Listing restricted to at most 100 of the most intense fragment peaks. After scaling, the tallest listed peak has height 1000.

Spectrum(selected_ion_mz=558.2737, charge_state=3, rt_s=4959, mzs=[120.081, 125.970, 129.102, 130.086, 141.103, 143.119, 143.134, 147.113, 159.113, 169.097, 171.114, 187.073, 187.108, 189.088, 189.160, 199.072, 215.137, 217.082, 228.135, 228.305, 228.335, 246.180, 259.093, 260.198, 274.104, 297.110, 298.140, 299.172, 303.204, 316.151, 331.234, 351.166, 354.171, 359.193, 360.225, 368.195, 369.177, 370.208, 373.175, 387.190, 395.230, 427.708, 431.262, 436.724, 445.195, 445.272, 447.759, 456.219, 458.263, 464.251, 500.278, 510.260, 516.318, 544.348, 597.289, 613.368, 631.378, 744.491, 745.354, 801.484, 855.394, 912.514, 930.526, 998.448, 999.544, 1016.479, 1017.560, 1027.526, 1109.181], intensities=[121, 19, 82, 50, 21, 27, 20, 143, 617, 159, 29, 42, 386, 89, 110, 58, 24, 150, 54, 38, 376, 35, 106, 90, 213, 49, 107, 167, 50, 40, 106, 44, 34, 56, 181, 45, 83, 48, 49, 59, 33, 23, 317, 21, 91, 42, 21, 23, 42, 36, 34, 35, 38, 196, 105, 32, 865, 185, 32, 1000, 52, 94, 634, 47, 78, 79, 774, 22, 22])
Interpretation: SVEEIVGSQFSDTFK (99%)
Mass error: +0.1 ppm
Bonds covered: 8 of 14
Order not fixed by the main ion series: S1-V2, I5-V6, G7-F10, T13-F14
Matched peaks: immonium F (120.081), y1-18 (129.102), y1-17 (130.086), y1 (147.113), a2 (159.113), b2-18 (169.097), b2 (187.108), b3-18 (298.140), b3 (316.151), y3 (395.230), y7-18(2+) (427.708), b4 (445.195), y4 (510.260), y5 (597.289), y7-17 (855.394), y9 (1016.479)
Probable co-eluting peptide: VSEGLSLAGGVK/2 at m/z 558.82, with y2 (246.180), y3 (303.204), y4 (360.225), b4 (373.175), y5 (431.262), y6 (544.348), y7 (631.378), y9 (801.484), y10 (930.526), y11 (1017.560)

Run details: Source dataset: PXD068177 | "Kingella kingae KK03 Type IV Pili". Sample organism: Kingella kingae PYKK081. Proteomic identification of proteins in purified type IV pili from wild-type Kingella kingae strain KK03, used to find the minor pilins that make up the pilus. A single pilus preparation was analysed; the rest of the study used genetics, adherence, motility and transformation assays. Recorded for this sample: strain: KK03; genotype: wild type; material: purified type IV pili; medium: chocolate agar. Digestion enzyme: trypsin. Instrument used: Orbitrap Exploris 480.